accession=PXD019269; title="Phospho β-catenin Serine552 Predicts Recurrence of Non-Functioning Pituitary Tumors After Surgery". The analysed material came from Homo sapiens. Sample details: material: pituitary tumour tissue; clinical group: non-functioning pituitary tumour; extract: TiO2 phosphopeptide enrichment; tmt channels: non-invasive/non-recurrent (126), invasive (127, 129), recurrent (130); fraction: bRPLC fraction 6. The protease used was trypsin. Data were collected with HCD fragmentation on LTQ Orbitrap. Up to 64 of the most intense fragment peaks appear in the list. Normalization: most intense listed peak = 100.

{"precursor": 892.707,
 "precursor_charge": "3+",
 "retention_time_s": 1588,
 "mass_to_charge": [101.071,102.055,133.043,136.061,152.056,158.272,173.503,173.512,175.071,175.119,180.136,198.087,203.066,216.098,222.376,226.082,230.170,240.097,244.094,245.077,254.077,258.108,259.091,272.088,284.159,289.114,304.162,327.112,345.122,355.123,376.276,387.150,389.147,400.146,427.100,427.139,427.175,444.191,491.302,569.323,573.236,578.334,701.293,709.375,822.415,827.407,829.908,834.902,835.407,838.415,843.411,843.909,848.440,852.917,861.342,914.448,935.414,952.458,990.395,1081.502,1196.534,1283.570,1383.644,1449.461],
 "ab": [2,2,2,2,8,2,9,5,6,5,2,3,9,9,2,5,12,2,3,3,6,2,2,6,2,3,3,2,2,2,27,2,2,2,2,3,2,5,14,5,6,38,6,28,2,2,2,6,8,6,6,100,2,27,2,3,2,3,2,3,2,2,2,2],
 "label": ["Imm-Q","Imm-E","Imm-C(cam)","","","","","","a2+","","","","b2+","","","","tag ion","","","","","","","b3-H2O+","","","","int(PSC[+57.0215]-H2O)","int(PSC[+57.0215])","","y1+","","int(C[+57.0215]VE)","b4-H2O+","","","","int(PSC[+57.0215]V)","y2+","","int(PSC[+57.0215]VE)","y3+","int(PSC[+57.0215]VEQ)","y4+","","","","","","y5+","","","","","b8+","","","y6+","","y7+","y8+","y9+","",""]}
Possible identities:
- DSSQPSC[+57.0215]VEQSTSSDENEMSDK[+229.1629] | 99%
Elemental formula: C100[13C]4H167N28[15N]O49S2
Calculated mass: 2675.1013 Da
Explained intensity: 42%
Bond coverage: 11 of 21
Observed mass: 2675.099 Da
Order taken from the database: D1-S2, S3-V8, E9-S13